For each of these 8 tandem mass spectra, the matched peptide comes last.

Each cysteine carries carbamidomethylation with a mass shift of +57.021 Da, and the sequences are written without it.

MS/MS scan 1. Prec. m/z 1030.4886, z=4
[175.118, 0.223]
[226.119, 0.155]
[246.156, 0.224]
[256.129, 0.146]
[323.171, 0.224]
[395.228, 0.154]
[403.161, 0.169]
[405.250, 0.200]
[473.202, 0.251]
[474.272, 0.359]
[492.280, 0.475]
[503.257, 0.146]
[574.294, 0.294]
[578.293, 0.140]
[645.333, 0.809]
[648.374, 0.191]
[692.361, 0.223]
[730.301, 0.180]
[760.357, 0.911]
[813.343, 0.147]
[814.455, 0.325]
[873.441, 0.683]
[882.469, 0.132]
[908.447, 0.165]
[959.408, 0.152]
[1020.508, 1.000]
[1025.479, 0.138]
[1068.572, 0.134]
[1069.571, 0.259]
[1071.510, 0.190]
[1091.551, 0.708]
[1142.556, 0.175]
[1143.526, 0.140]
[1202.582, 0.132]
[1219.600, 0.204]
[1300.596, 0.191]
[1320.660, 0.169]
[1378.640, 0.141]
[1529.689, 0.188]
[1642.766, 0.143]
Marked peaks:
| m/z | ion |
|---|---|
| 175.12 | y1 +R |
| 246.16 | y2 +A |
| 503.26 | y4 +QE |
| 574.29 | y5 +A |
| 645.33 | y6 +A |
| 323.17 | y6++ |
| 760.36 | y7 +D |
| 873.44 | y8 +I |
| 1020.51 | y9 +F |
| 1091.55 | y10 +A |
| 1219.60 | y11 +Q |
| 1320.66 | y12 +T |
| 1025.48 | y18++ |
| 692.36 | b7 |
| 1202.58 | y11-NH3 |
| 226.12 | int(PQ) |
| 256.13 | int(PAS) |
| 395.23 | int(PPLS) |
| 405.25 | int(PPPL) |
| 473.20 | int(PPYD) |
| 492.28 | int(PPPLS) |
| 578.29 | int(PPQPAS) |
| 730.30 | int(PPYDEQ) |
Peptide call: EAPPPLSPPQPASPAEEDKMPPYDEQTQAFIDAAQEAR
How sure: 90%
Source protein: Glucosidase 2 subunit beta (PRKCSH, P14314)
Position in protein: 337-374
Species: Homo sapiens

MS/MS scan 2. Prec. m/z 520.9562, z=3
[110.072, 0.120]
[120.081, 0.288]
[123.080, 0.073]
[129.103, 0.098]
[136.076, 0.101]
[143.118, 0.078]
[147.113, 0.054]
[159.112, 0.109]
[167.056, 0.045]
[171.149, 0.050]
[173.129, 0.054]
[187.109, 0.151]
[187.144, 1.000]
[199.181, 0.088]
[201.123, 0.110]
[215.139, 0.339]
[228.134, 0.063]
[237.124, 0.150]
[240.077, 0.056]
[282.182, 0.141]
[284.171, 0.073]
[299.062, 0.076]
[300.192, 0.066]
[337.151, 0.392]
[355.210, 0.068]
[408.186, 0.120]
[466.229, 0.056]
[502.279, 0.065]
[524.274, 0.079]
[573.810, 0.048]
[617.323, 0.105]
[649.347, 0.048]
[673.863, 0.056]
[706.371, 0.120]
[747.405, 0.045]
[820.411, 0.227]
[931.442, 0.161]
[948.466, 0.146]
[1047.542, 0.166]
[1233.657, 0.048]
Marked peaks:
| m/z | ion |
|---|---|
| 147.11 | y1 +K |
| 284.17 | y2 +H |
| 355.21 | y3 +A |
| 502.28 | y4 +F |
| 649.35 | y5 +F |
| 706.37 | y6 +G |
| 820.41 | y7 +N |
| 948.47 | y8 +Q |
| 1047.54 | y9 +V |
| 524.27 | y9++ |
| 573.81 | y10++ +V |
| 617.32 | y11++ +S |
| 673.86 | y12++ +I |
| 215.14 | b2 +TL |
| 129.10 | y1-H2O |
| 931.44 | y8-NH3 |
| 466.23 | y8-NH3++ |
| 187.14 | a2 |
| 159.11 | int(SV-CO) |
| 173.13 | int(IS-CO) |
| 187.11 | int(SV) |
| 201.12 | int(IS) |
| 228.13 | int(VQ) |
| 282.18 | int(ISV-H2O) |
| 300.19 | int(ISV) |
| 110.07 | imm H |
| 120.08 | imm F |
Peptide call: TLISVVQNGFFAHK
How sure: 99%
Source protein: Arachidonate 5-lipoxygenase-activating protein (ALOX5AP, P20292)
Position in protein: 16-29
Species: Homo sapiens

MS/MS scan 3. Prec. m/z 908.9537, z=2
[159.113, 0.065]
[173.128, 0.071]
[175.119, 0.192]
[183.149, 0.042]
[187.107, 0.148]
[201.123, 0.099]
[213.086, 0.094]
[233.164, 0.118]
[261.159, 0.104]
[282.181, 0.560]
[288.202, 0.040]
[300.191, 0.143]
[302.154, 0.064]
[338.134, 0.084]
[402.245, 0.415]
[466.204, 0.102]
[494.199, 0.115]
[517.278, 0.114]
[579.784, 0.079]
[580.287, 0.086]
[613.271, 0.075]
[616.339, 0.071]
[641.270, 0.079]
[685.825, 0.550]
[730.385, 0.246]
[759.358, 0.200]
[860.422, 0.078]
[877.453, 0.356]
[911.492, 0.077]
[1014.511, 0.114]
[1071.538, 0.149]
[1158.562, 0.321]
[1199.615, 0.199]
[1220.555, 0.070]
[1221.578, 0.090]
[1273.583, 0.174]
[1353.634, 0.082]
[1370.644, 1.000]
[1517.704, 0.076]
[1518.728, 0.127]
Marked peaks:
| m/z | ion |
|---|---|
| 175.12 | y1 +R |
| 288.20 | y2 +I |
| 402.25 | y3 +N |
| 517.28 | y4 +D |
| 616.34 | y5 +V |
| 730.39 | y6 +N |
| 877.45 | y7 +F |
| 1014.51 | y8 +H |
| 1071.54 | y9 +G |
| 1158.56 | y10 +S |
| 579.78 | y10++ |
| 1273.58 | y11 +D |
| 1370.64 | y12 +P |
| 685.83 | y12++ |
| 1517.70 | y13 +F |
| 759.36 | y13++ |
| 187.11 | b2 +VS |
| 300.19 | b3 +I |
| 860.42 | y7-NH3 |
| 282.18 | b3-H2O |
| 159.11 | a2 |
| 173.13 | int(SI-CO) |
| 201.12 | int(SI) |
| 213.09 | int(PD) |
| 233.16 | int(IF-CO) |
| 261.16 | int(IF) |
| 494.20 | int(PDSGH) |
| 641.27 | int(PDSGHF) |
| 580.29 | y10++ 13C |
Peptide call: VSIFPDSGHFNVDNIR
How sure: 99%
Source protein: T-complex protein 1 subunit theta (CCT8, P50990)
Position in protein: 188-203
Species: Homo sapiens

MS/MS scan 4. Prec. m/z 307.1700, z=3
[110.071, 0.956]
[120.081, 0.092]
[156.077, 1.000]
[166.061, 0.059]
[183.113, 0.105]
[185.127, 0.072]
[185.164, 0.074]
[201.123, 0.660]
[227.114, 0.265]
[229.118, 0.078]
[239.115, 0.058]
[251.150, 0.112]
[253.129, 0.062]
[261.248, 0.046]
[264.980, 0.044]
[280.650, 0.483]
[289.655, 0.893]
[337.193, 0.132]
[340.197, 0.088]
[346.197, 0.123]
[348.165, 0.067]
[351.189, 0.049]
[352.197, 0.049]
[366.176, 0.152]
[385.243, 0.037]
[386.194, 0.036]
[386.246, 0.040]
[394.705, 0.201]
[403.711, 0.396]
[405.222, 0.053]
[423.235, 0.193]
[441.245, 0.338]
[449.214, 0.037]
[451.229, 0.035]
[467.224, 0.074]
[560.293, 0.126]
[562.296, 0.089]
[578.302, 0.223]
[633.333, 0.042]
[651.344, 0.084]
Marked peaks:
| m/z | ion |
|---|---|
| 156.08 | y1 +H |
| 227.11 | y2 +A |
| 340.20 | y3 +L |
| 441.25 | y4 +T |
| 578.30 | y5 +H |
| 289.66 | y5++ |
| 346.20 | y6++ +I |
| 403.71 | y7++ +D |
| 229.12 | b2 +LD |
| 423.24 | y4-H2O |
| 560.29 | y5-H2O |
| 280.65 | y5-H2O++ |
| 337.19 | y6-H2O++ |
| 394.71 | y7-H2O++ |
| 562.30 | b5-H2O |
| 201.12 | a2 |
| 185.13 | int(LA) |
| 239.12 | int(HT) |
| 251.15 | int(IH) |
| 352.20 | int(IHT) |
| 366.18 | int(DIH) |
| 467.22 | int(DIHT) |
| 110.07 | imm H |
Peptide call: LDIHTLAH
How sure: 99%
Source protein: GTPase-activating protein and VPS9 domain-containing protein 1 (GAPVD1, Q14C86)
Position in protein: 4-11
Species: Homo sapiens

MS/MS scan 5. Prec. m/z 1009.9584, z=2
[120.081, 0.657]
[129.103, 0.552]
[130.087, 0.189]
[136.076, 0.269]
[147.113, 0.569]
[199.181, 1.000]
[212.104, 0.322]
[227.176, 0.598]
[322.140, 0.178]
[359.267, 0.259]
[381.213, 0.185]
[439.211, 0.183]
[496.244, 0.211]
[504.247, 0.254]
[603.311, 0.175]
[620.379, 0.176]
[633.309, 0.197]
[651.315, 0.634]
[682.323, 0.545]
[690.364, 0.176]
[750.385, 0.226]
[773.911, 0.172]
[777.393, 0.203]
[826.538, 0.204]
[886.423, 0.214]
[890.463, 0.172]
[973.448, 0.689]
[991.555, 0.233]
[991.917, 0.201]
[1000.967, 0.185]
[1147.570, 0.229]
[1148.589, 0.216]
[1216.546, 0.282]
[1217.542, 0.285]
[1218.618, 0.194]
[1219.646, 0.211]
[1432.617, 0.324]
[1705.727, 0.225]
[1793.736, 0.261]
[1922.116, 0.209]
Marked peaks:
| m/z | ion |
|---|---|
| 147.11 | y1 +K |
| 381.21 | y3 +SF |
| 496.24 | y4 +D |
| 682.32 | y5 +W |
| 886.42 | y7 +GF |
| 973.45 | y8 +S |
| 1216.55 | y10 +NE |
| 1432.62 | y12 +SE |
| 1705.73 | y15 +DGT |
| 227.18 | b2 +LL |
| 129.10 | y1-H2O |
| 130.09 | y1-NH3 |
| 199.18 | a2 |
| 1000.97 | precursor-H2O++ |
| 120.08 | imm F |
| 1217.54 | y10 13C |
Peptide call: LLSDGTSENESGFWDSFK
How sure: 99%
Source protein: UDP-glucose:glycoprotein glucosyltransferase 1 (UGGT1, Q9NYU2)
Position in protein: 1220-1237
Species: Homo sapiens

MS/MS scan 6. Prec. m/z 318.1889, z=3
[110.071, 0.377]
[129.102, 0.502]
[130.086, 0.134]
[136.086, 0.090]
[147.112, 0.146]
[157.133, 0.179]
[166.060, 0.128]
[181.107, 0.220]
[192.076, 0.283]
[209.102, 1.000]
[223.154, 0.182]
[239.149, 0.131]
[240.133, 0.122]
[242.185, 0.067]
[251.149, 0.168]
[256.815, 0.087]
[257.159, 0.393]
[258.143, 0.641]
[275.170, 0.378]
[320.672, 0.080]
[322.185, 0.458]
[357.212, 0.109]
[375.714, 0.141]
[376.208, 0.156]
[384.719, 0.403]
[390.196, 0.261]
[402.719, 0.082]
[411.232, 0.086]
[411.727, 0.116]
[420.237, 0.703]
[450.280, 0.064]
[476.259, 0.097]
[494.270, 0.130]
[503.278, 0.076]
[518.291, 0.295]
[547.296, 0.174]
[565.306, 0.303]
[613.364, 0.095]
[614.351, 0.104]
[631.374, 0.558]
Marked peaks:
| m/z | ion |
|---|---|
| 147.11 | y1 +K |
| 275.17 | y2 +Q |
| 390.20 | y3 +D |
| 518.29 | y4 +K |
| 631.37 | y5 +I |
| 384.72 | y6++ +H |
| 256.82 | y6+++ |
| 420.24 | y7++ +A |
| 322.19 | b3 +LAH |
| 129.10 | y1-H2O |
| 130.09 | y1-NH3 |
| 257.16 | y2-H2O |
| 258.14 | y2-NH3 |
| 613.36 | y5-H2O |
| 614.35 | y5-NH3 |
| 375.71 | y6-H2O++ |
| 376.21 | y6-NH3++ |
| 411.23 | y7-H2O++ |
| 411.73 | y7-NH3++ |
| 157.13 | a2 |
| 181.11 | int(AH-CO) |
| 209.10 | int(AH) |
| 223.15 | int(HI-CO) |
| 242.19 | int(IK) |
| 251.15 | int(HI) |
| 357.21 | int(IKD) |
| 450.28 | int(AHIK) |
| 494.27 | int(HIKD) |
| 110.07 | imm H |
Peptide call: LAHIKDQK
How sure: 99%
Source protein: MHC class I polypeptide-related sequence A (MICA, Q29983)
Position in protein: 100-107
Species: Homo sapiens

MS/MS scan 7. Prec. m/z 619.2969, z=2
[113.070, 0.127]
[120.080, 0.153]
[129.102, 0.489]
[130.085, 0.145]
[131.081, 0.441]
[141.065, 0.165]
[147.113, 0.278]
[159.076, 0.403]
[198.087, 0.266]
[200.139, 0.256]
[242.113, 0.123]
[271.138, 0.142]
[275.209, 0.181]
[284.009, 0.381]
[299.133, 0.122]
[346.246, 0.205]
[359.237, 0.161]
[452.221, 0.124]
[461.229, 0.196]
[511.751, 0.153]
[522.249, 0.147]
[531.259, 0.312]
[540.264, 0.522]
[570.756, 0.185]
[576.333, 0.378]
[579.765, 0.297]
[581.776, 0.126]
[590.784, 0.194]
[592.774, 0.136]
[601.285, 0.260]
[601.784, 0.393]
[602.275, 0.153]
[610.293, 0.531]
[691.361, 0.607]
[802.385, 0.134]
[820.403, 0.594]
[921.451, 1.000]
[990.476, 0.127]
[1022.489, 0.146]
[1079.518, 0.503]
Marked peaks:
| m/z | ion |
|---|---|
| 147.11 | y1 +K |
| 275.21 | y2 +K |
| 346.25 | y3 +A |
| 576.33 | y5 +TE |
| 691.36 | y6 +D |
| 820.40 | y7 +E |
| 921.45 | y8 +T |
| 461.23 | y8++ |
| 1022.49 | y9 +T |
| 511.75 | y9++ |
| 1079.52 | y10 +G |
| 540.26 | y10++ |
| 590.78 | y11++ +T |
| 159.08 | b2 +GT |
| 129.10 | y1-H2O |
| 130.09 | y1-NH3 |
| 802.39 | y7-H2O |
| 452.22 | y8-H2O++ |
| 531.26 | y10-H2O++ |
| 581.78 | y11-H2O++ |
| 141.07 | b2-H2O |
| 198.09 | b3-H2O |
| 299.13 | b4-H2O |
| 131.08 | a2 |
| 610.29 | precursor-H2O++ |
| 200.14 | int(AK) |
Peptide call: GTGTTEDTEAKK
How sure: 99%
Source protein: SAP domain-containing ribonucleoprotein (SARNP, P82979)
Position in protein: 189-200
Species: Homo sapiens

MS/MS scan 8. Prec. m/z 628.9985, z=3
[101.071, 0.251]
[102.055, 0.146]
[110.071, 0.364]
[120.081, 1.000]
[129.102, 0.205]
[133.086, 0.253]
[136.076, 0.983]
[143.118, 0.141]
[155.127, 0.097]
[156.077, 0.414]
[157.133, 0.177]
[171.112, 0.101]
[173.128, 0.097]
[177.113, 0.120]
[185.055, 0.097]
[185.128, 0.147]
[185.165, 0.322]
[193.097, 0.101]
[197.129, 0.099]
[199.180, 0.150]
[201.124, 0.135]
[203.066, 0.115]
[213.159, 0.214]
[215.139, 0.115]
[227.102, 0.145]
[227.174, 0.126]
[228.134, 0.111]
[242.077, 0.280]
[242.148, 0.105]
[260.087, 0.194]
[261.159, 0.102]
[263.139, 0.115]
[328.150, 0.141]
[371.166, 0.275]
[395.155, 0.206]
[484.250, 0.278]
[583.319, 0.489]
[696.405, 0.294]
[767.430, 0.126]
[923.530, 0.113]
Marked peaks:
| m/z | ion |
|---|---|
| 156.08 | y1 +H |
| 371.17 | y3 +SQ |
| 484.25 | y4 +L |
| 583.32 | y5 +V |
| 696.41 | y6 +I |
| 923.53 | y8 +NL |
| 203.07 | b2 +DS |
| 260.09 | b3 +G |
| 185.06 | b2-H2O |
| 242.08 | b3-H2O |
| 173.13 | int(LS-CO) |
| 185.17 | int(LV-CO) |
| 197.13 | int(TL-H2O) |
| 199.18 | int(LI-CO) |
| 201.12 | int(LS) |
| 213.16 | int(LV) |
| 215.14 | int(TL) |
| 227.10 | int(PE) |
| 227.17 | int(LI) |
| 228.13 | int(NL) |
| 328.15 | int(PET) |
| 101.07 | imm Q |
| 102.06 | imm E |
| 110.07 | imm H |
| 136.08 | imm Y |
Peptide call: DSGYPETLVNLIVLSQH
How sure: 99%
Source protein: Coatomer subunit epsilon (COPE, O14579)
Position in protein: 246-262
Species: Homo sapiens

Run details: Organism: Homo sapiens. Precursors were fragmented using HCD.